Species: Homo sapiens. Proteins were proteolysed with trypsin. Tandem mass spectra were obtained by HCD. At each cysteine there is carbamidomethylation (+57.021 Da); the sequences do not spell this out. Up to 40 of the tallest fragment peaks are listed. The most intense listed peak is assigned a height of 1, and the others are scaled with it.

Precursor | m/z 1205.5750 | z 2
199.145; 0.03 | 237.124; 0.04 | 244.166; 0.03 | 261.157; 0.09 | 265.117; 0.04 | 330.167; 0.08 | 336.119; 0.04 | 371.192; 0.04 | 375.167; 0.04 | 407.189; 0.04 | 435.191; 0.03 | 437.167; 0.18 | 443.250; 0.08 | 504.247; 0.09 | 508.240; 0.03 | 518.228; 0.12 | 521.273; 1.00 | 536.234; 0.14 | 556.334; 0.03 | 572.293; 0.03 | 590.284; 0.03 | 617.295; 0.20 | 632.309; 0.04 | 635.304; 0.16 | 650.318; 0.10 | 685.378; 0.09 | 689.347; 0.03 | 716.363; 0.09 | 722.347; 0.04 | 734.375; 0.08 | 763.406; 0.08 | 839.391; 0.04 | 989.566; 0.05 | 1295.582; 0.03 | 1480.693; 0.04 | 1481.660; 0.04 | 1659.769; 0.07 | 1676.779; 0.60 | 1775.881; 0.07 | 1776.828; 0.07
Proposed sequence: TYGDVVVPVANCGVQEYNSNPK [90%]
Chemical formula: C104H160N28O36S; Error: +3.5 ppm; Organism: Homo sapiens; Neutral mass: 2409.135 Da
Peak assignments: 244.166 -> y2+ +PK | 722.347 -> y6+ | 1295.582 -> y11+ | 1676.779 -> y15+ | 265.117 -> b2+ +TY | 437.167 -> b4+ +GD | 536.234 -> b5+ +V | 635.304 -> b6+ +V | 734.375 -> b7+ +V | 1659.769 -> y15-NH3+ | 518.228 -> b5-H2O+ | 617.295 -> b6-H2O+ | 716.363 -> b7-H2O+ | 237.124 -> a2+ | 508.240 -> a5+ | 199.145 -> VV internal | 336.119 -> YGD internal | 371.192 -> GDVV internal | 435.191 -> YGDV internal